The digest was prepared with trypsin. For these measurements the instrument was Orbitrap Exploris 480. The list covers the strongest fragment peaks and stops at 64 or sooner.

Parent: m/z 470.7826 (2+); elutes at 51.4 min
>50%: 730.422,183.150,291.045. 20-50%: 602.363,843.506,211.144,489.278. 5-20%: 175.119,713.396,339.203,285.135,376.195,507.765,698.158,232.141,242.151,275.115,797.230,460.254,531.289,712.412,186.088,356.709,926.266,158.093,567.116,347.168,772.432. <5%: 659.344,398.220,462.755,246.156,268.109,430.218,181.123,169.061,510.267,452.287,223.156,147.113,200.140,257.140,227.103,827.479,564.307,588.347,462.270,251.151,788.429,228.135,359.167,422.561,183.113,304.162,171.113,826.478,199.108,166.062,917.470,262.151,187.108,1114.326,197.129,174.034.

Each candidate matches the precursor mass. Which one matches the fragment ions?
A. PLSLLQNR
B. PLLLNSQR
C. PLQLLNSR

Best fit: C

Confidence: 99%
Peak labels:
y1 +R 175.12
y2 +S 262.15
y3 +N 376.20
y4 +L 489.28
y5 +L 602.36
y6 +Q 730.42
y7 +L 843.51
b2 +PL 211.14
b3 +Q 339.20
b4 +L 452.29
y1-NH3 158.09
y3-NH3 359.17
y6-H2O 712.41
y6-NH3 713.40
y6-H2O²⁺ 356.71
y7-NH3 826.48
a2 183.15
precursor-NH3²⁺ 462.27
internal-LN-CO 200.14
internal-LN 228.14
internal-LQ 242.15